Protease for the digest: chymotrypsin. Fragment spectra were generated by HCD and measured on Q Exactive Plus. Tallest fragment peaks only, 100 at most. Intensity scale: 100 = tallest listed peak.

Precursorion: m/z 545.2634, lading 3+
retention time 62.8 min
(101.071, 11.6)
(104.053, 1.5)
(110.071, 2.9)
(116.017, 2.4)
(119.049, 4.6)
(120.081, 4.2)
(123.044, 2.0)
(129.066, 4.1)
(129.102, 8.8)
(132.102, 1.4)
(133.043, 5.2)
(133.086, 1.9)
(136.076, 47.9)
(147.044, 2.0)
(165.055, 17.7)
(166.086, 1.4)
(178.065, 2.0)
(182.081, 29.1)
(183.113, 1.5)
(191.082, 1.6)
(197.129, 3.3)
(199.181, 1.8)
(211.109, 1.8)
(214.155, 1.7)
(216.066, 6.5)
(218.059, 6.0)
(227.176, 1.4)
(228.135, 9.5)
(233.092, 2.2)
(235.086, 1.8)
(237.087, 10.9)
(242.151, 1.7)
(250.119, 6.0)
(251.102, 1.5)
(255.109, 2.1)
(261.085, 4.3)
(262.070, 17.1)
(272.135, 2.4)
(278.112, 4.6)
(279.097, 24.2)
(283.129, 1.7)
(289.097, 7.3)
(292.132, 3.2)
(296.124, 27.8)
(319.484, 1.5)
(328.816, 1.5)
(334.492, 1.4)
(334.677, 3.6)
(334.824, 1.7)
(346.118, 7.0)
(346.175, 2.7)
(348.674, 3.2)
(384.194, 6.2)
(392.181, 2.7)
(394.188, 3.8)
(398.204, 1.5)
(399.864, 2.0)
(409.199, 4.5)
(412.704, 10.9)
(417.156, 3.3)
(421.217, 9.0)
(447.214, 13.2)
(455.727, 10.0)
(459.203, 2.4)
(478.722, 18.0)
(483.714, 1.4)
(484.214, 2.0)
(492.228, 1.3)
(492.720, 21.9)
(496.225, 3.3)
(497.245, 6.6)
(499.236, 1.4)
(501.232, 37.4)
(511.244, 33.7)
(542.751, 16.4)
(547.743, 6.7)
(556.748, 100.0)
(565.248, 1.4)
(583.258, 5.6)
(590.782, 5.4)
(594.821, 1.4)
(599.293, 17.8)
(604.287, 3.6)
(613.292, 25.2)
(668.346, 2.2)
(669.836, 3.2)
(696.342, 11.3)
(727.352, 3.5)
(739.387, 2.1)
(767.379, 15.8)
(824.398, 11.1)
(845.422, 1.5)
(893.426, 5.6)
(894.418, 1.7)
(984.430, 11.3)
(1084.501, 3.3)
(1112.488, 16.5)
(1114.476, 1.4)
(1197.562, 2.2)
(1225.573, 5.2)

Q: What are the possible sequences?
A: DRHSSLAGC[Carbamidomethyl]QIINY
Confidence: almost certain
Other possibilities: -

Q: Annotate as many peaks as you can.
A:
101.071  imm. Q
110.071  imm. H
129.066  int(AG)
133.043  imm. C(cam)
136.076  imm. Y
182.081  y1
199.181  int(II-CO)
214.155  int(QI-CO)
218.059  int(GC[Carbamidomethyl])
227.176  int(II)
228.135  int(IN)
242.151  int(QI)
255.109  b2-NH3
272.135  b2
278.112  y2-H2O
279.097  y2-NH3
283.129  b5-H2O++
289.097  int(C[Carbamidomethyl]Q)
292.132  b5++
296.124  y2
346.118  int(GC[Carbamidomethyl]Q)
348.674  b6++
384.194  b7++
392.181  y3-NH3
409.199  y11+++
412.704  b8++
417.156  int(AGC[Carbamidomethyl]Q)
459.203  int(GC[Carbamidomethyl]QI)
483.714  b9-H2O++
492.720  b9++
496.225  b4
547.743  b10-H2O++
556.748  b10++
565.248  b5-H2O
583.258  b5
604.287  b11-H2O++
613.292  b11++
668.346  a6
669.836  b12++
696.342  b6
739.387  a7
767.379  b7
824.398  b8
984.430  b9
1084.501  a10
1112.488  b10
1225.573  b11